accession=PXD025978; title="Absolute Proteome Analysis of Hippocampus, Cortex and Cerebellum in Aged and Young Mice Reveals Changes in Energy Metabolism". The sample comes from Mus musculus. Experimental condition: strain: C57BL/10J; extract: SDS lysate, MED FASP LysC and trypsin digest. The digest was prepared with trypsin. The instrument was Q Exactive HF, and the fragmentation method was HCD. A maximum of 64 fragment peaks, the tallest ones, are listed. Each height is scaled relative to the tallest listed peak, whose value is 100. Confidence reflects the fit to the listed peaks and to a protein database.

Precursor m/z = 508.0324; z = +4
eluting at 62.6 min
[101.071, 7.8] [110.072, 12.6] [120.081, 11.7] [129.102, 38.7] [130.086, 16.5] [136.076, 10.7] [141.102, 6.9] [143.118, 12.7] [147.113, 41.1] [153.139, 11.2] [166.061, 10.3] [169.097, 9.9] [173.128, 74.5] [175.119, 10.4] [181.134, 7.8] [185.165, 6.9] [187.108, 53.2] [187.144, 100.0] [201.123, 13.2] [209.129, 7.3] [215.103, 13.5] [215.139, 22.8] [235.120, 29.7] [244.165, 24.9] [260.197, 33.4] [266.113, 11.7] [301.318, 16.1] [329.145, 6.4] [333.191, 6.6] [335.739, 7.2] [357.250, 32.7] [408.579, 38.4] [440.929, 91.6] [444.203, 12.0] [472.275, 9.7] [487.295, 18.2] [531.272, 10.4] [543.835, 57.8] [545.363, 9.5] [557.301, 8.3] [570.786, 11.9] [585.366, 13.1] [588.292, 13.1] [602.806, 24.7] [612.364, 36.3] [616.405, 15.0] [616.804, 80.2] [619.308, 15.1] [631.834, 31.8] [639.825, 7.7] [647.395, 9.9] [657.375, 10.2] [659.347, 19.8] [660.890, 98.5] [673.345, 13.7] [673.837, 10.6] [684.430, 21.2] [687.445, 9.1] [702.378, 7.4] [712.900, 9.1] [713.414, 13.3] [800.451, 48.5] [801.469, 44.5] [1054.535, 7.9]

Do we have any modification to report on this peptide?
No, none to report.

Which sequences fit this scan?
VYRREVEENGIVLDPLK
Confidence: 99%

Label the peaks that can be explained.
y(1)-H2O: 129.102
y(1)-NH3: 130.086
imm Y: 136.076
y(1): 147.113
y(2): 260.197
y(3): 357.250
y(4): 472.275
b(8)(2+): 531.272
y(5): 585.366
b(9)(2+): 588.292
b(10)(2+): 616.804
b(11)(2+): 673.345
y(6): 684.430

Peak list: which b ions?
b8, b9, b10 and b11.

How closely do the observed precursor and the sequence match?
theoretical_mz=508.0324; error=+0.1 ppm.

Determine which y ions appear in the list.
y1, y2, y3, y4, y5 and y6.

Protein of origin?
Ceramide transfer protein (Cert1, Q9EQG9), residues 429 to 445.